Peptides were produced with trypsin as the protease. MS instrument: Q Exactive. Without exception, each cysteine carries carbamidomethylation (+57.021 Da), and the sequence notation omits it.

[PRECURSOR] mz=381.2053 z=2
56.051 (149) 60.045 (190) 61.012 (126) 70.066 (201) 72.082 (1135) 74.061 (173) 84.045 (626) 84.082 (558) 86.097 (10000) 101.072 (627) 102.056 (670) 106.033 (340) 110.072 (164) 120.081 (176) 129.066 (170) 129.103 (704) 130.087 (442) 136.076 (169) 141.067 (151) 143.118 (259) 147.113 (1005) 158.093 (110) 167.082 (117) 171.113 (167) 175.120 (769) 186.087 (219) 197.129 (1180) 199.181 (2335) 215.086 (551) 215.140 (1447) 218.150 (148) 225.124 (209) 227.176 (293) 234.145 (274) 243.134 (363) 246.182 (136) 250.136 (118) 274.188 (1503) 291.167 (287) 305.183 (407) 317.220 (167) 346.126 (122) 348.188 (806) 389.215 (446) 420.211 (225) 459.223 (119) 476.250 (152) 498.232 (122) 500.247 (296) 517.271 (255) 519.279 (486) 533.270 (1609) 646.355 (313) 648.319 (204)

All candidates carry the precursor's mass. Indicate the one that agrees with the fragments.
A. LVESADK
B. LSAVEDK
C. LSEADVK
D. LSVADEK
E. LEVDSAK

Answer: E
Ion types: b and y; matched: 3 for A, 2 for B, 3 for C, 2 for D and 7 for E.

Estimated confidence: 99%
What each peak is: 147.113 = y1, 218.150 = y2, 305.183 = y3, 420.211 = y4, 519.279 = y5, 648.319 = y6, 243.134 = b2, 129.103 = y1-18, 130.087 = y1-17, 225.124 = b2-18, 215.140 = a2, 60.045 = imm(S), 72.082 = imm(V), 84.045 = imm(E-18), 84.082 = imm(K-17), 86.097 = imm(L/I), 102.056 = imm(E)
Apparently also in the isolation window: LLGQGGSK, 2+, precursor 380.22. Ions: 227.176 = b2, 234.145 = y2, 291.167 = y3, 348.188 = y4, 476.250 = y5, 533.270 = y6, 646.355 = y7